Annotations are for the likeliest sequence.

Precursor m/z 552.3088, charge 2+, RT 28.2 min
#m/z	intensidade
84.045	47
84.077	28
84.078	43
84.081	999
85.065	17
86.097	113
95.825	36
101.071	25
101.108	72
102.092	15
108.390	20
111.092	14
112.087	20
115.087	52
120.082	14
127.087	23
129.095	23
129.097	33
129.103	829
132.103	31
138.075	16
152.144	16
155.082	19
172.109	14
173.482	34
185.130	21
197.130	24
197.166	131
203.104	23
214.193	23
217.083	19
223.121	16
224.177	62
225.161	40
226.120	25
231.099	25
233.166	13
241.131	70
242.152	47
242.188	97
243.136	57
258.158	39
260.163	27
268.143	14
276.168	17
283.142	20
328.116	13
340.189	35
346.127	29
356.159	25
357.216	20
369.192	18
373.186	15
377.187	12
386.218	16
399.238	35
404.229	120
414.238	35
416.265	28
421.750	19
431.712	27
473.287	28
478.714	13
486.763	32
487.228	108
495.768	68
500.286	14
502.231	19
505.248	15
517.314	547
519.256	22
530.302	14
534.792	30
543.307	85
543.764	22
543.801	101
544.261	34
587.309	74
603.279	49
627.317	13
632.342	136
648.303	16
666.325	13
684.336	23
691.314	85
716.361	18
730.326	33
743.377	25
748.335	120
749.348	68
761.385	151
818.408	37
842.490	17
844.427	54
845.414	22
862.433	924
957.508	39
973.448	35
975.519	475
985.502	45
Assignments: y(1) = 132.103, y(2) = 260.163, y(3) = 416.265, y(4) = 517.314, y(5) = 632.342, y(6) = 761.385, y(7) = 862.433, y(8) = 975.519, b(2) = 242.188, b(5) = 587.309, b(8)^2 = 486.763, y(2)-H2O = 242.152, y(2)-NH3 = 243.136, y(3)-NH3 = 399.238, y(4)-NH3 = 500.286, y(6)-H2O = 743.377, y(7)-H2O = 844.427, y(7)-NH3 = 845.414, y(8)-H2O = 957.508, b(2)-H2O = 224.177, b(2)-NH3 = 225.161, a(1) = 101.108, a(2) = 214.193, parent-H2O^2 = 543.307, parent-NH3^2 = 543.801, internal-TE-CO = 203.104, internal-DT = 217.083, internal-TE = 231.099, internal-TR = 258.158, internal-TED-H2O = 328.116, internal-TED = 346.127, internal-DTR = 373.186, internal-TRQ = 386.218, internal-EDTR = 502.231, imm(E-H2O) = 84.045, imm(K-NH3) = 84.081, imm(L/I) = 86.097, imm(Q) = 101.071, imm(R-NH3) = 112.087
Putative IDs:
1. KLTEDTRQL, probability 99%
Mods: none
Formula: C46H82N14O17
Calculated monoisotopic mass: 1102.5982 Da
Error: +4.4 ppm
Intensity explained: 62%
Cleavages seen: 8 of 8
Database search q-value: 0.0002
Observed mass: 1102.603 Da
Another precursor seems to contribute: KTM[Oxidation]QGEGPQL (2+), giving y(3) = 357.216, b(3) = 377.187, y(4) = 414.238, b(4) = 505.248, b(6) = 691.314, b(7) = 748.335, b(9) = 973.448

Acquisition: The sample derives from Homo sapiens. The sample: run type: fraction series; strain: SK-N-MC expressing HLA-A*02:01; material: cells; health: Ewing sarcoma; treatment: interferon gamma; dose: 100 IU/mL; time: 24 h; extract: HLA class I peptides (bb7.2 immunoprecipitation); fraction: 2. Digestion enzyme: none used. Precursors were fragmented using HCD; instrument: Orbitrap Fusion.